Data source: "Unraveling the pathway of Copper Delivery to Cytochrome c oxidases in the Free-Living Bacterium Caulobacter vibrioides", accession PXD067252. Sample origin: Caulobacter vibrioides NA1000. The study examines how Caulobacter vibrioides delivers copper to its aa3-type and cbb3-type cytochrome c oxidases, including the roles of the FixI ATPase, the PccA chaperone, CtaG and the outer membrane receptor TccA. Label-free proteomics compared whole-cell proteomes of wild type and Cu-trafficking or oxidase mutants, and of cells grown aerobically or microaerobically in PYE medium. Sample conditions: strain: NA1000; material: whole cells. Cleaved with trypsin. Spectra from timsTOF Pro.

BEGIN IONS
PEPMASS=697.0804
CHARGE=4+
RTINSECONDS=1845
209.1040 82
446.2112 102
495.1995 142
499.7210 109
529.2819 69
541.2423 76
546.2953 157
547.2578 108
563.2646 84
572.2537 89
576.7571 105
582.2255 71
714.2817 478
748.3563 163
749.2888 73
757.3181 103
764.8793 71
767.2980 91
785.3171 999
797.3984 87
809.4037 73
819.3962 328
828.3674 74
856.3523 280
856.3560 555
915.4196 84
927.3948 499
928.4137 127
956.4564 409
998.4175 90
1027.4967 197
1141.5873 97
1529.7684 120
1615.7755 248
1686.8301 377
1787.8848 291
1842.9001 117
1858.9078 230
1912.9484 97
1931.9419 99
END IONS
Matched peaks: 546.2953 -> y6+, 748.3563 -> y8+ +SD, 819.3962 -> y9+ +A, 956.4564 -> y10+ +H, 1027.4967 -> y11+ +A, 764.8793 -> y16++, 1615.7755 -> y17+ +S, 1686.8301 -> y18+ +A, 1787.8848 -> y19+ +T, 1858.9078 -> y20+ +A, 714.2817 -> b9+, 785.3171 -> b10+ +A, 856.3560 -> b11+ +A, 927.3948 -> b12+ +A, 998.4175 -> b13+ +A, 499.7210 -> b13++, 915.4196 -> b22++, 529.2819 -> y6-NH3+, 1912.9484 -> y21-NH3+, 495.1995 -> b6-H2O+, 582.2255 -> b7-H2O+, 767.2980 -> b10-H2O+, 541.2423 -> b14-H2O++, 576.7571 -> b15-H2O++, 757.3181 -> a10+, 209.1040 -> internal AH
Hits: {"HSSGGSSGGAAAATASGMVTIAHASDGGGSIR": "good"}
PTMs: none
Explained intensity: 80%
Cleavages seen: 13 of 31
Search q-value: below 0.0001
From protein: Amidase family protein (CCNA_01384, A0A0H3C7T1)
Organism: Caulobacter vibrioides
Order taken from the database: H1-G9, G17-I21, S25-D26, G27-R32